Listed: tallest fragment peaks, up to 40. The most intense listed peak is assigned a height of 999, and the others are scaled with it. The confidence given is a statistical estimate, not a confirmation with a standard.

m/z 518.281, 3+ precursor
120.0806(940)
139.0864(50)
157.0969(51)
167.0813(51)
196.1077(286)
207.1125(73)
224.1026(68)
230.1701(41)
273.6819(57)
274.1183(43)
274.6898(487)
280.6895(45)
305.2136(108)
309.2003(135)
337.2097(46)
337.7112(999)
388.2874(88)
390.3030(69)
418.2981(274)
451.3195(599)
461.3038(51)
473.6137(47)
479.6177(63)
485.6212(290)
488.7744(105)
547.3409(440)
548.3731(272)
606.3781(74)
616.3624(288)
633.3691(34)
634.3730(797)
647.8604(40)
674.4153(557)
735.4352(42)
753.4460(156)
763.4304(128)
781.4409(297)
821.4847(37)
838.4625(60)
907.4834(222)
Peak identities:
451.3195	y1
548.3731	y2
274.6898	y2²⁺
418.2981	b1
547.3409	b2
634.3730	b3
781.4409	b4
838.4625	b5
309.2003	y3-H3PO4²⁺
674.4153	y4-H3PO4
337.7112	y4-H3PO4²⁺
821.4847	y5-H3PO4
616.3624	b3-H2O
763.4304	b4-H2O
907.4834	b6-H3PO4
390.3030	a1
606.3781	a3
753.4460	a4
485.6212	precursor-H3PO4³⁺
120.0806	imm F
305.2136	cleaved tag
Likeliest peptide: [TMTpro]-IESFGS[Phospho]PK[TMTpro]
Match probability: 99%
Share of listed intensity explained: 85%
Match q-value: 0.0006
Source protein: E3 SUMO-protein ligase RanBP2 (RANBP2, P49792)
Protein positions: 3202-3209
Neutral mass: 1551.821 Da
Order taken from the database: none

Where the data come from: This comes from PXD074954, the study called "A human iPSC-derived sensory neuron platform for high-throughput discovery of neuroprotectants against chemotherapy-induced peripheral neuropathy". Organism: Homo sapiens. Experimental condition: run type: fraction series; extract: Fe-NTA phosphopeptide enrichment; fraction: 17. Peptides were produced with trypsin as the protease. These are HCD spectra acquired on Orbitrap Ascend.